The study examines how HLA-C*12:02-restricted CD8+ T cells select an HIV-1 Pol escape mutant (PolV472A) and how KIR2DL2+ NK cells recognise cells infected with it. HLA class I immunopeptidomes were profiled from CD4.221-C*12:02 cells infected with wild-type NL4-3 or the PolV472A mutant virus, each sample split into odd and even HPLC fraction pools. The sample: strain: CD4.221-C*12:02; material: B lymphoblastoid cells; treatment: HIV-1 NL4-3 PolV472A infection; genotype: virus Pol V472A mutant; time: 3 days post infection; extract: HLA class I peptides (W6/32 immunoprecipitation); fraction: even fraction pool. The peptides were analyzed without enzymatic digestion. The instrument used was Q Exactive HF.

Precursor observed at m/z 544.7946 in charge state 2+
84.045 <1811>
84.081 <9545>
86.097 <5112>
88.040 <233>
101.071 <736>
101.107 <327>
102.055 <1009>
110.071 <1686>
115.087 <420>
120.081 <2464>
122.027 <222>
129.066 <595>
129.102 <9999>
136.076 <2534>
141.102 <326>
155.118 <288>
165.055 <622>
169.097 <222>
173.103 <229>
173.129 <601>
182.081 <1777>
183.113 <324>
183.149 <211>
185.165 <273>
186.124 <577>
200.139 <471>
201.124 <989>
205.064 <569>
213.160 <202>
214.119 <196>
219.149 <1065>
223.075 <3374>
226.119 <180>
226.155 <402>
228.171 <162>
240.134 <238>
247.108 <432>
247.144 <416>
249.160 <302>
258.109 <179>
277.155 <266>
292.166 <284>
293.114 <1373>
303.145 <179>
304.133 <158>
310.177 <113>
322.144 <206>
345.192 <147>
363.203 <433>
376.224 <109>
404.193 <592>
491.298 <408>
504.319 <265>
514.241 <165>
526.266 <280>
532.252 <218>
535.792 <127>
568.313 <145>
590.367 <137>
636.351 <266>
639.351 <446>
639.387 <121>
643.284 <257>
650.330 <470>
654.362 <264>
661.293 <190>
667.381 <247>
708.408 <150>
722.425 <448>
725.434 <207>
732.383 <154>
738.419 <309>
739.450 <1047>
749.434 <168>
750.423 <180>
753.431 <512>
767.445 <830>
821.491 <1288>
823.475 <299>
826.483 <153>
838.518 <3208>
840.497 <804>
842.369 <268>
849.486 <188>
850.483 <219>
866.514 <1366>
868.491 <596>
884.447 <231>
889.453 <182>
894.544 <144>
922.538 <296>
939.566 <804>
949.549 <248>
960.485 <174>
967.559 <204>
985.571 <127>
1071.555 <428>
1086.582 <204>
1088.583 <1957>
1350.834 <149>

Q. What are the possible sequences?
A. KAYKYIVTC (prob. 99%)

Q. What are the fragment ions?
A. 122.03 y1, 223.08 y2, 322.14 y3, 889.45 y7, 960.49 y8, 200.14 b2, 363.20 b3, 491.30 b4, 654.36 b5, 767.45 b6, 866.51 b7, 967.56 b8, 205.06 y2-H2O, 304.13 y3-H2O, 183.11 b2-NH3, 345.19 b3-H2O, 636.35 b5-H2O, 749.43 b6-H2O, 750.42 b6-NH3, 849.49 b7-NH3, 949.55 b8-H2O, 101.11 a1, 739.45 a6, 838.52 a7, 939.57 a8, 535.79 parent-H2O++, 1088.58 parent, 376.22 int(YIV), 504.32 int(KYIV), 526.27 int(AYKY), 568.31 int(YKYI), 84.08 imm. K-NH3, 86.10 imm. L/I, 136.08 imm. Y

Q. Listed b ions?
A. b2, b3, b4, b5, b6, b7 and b8.